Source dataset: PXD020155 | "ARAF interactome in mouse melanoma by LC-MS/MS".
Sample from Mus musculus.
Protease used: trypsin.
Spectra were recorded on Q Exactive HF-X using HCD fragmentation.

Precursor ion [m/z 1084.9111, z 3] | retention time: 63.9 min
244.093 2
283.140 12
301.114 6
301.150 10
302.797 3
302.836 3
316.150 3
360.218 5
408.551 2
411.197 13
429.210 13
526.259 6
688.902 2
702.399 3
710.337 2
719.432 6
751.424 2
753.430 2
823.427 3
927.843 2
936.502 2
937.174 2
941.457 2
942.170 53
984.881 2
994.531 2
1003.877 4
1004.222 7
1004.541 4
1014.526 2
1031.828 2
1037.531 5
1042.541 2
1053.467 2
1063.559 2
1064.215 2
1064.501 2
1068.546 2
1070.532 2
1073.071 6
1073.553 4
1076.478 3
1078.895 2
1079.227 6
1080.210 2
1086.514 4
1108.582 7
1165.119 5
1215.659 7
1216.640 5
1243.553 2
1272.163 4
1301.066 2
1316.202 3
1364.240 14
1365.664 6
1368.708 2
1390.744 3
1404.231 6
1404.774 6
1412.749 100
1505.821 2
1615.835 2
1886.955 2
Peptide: GADGKPPSLTLAASTPGPEETLTAATVPPPPRR
Probability correct: 90%
Calculated monoisotopic mass: 3251.7150 Da; Error: -1.1 ppm; Matched intensity: 59%; Bonds covered: 13 of 32; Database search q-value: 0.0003; Source protein: Protein PRRC2A (Prrc2a, Q7TSC1); Location: 1265-1297; Observed mass: 3251.711 Da; Stretches of unproven order: G1-D3, P7-S8, L11-A12, S14-E19, T21-V27, P29-R33
Explained peaks: 719.432 y6, 360.218 y6++, 688.902 y13++, 1505.821 y14, 753.430 y14++, 1037.531 y20++, 1073.071 y21++, 1165.119 y23++, 1215.659 y24++, 1364.240 y27++, 1412.749 y28++, 1003.877 y30+++, 244.093 b3, 301.114 b4, 429.210 b5, 526.259 b6, 710.337 b8, 823.427 b9, 1108.582 b12, 1316.202 b28++, 702.399 y6-NH3, 411.197 b5-H2O, 1404.231 b30-H2O++, 1078.895 prec-H2O+++, 1079.227 prec-NH3+++, 301.150 int. DGK